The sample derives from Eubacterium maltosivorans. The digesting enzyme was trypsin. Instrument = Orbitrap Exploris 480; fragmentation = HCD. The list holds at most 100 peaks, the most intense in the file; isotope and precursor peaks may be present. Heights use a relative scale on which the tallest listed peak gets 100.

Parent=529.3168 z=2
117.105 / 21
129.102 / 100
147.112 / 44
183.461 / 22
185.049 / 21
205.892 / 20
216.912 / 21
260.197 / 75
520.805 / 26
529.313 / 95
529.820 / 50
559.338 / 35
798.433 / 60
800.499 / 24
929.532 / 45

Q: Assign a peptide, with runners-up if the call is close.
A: KEQLLADLK
Chance of being right: 0.99

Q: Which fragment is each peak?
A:
147.112: y(1)+
260.197: y(2)+
559.338: y(5)+
800.499: y(7)+
929.532: y(8)+
798.433: b(7)+
129.102: y(1)-H2O+
520.805: prec-NH3++
529.313: prec++

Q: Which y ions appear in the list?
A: y1, y2, y5, y7 and y8.

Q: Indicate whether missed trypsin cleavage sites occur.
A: 1, after K1.